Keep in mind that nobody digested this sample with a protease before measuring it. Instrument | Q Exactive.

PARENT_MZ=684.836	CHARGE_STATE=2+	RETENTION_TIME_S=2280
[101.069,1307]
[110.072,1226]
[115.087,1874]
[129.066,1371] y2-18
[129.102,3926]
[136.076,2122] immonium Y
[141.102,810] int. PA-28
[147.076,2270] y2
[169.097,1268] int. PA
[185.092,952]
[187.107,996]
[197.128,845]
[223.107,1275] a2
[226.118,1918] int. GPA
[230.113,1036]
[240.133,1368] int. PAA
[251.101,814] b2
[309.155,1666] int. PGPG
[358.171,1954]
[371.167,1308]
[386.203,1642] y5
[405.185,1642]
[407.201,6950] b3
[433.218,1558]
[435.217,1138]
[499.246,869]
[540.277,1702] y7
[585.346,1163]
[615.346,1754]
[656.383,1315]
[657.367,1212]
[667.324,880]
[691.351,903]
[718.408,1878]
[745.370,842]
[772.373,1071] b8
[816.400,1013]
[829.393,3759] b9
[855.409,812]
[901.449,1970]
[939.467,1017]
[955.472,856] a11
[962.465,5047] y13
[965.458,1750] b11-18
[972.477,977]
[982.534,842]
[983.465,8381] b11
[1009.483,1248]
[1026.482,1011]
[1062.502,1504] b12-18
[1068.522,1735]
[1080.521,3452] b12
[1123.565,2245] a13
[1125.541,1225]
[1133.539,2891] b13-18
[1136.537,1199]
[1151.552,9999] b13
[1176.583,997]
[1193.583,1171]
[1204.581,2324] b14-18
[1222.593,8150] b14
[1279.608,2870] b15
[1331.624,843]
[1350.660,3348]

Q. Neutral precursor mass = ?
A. 1367.657 Da; that is (m/z − 1.00728) times 2.

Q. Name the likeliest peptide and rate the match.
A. SYRPGPGGGPGPAAGA (99%)

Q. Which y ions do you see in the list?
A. y2, y5, y7 and y13.

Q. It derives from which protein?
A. Programmed cell death protein 6 (Pdcd6, P12815), residues 5 to 20.

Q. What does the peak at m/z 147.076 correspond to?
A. m/z 147.076, ion y2, the last 2 residues (GA), charge 1+.